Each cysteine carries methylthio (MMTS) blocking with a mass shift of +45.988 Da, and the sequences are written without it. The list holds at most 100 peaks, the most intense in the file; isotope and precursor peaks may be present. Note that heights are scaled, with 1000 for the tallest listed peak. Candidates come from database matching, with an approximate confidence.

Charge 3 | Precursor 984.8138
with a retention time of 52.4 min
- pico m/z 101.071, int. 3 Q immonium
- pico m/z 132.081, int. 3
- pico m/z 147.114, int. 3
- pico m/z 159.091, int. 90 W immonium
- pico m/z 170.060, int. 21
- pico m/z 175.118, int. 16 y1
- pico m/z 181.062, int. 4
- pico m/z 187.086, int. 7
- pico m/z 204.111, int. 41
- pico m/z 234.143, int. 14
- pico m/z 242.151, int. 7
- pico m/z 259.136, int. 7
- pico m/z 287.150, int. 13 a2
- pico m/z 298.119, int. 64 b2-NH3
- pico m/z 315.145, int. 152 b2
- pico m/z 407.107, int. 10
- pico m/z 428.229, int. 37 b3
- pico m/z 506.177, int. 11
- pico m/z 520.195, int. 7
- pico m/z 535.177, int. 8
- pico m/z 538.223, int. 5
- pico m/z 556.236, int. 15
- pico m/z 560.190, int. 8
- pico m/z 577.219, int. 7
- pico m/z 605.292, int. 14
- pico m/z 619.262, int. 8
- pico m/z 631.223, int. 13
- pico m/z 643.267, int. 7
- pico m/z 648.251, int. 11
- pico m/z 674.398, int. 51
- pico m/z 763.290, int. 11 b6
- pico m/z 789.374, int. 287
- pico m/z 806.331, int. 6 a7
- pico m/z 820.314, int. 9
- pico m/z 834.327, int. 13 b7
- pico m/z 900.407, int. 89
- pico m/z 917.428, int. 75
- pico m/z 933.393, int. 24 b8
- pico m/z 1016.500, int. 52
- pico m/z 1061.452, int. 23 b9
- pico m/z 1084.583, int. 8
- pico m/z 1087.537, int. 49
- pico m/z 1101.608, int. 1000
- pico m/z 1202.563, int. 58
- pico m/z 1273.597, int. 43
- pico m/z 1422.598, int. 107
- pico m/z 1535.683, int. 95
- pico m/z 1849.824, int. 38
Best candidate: WQICADAVQPSNQESKMTLFNRALR, high
Modified residues: only the fixed ones
Molecular formula: C126H202N38O38S3
Explained intensity: 17%
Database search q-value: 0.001
Protein match: Guanylate cyclase (EOD39_8564, A0A662YZ26)
Location: 2390-2414

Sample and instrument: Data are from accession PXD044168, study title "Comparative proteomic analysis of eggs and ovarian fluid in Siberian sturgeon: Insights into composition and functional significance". The biological material was derived from Acipenser baerii. The enzyme used for digestion was trypsin. Source instrument: Orbitrap Exploris 480.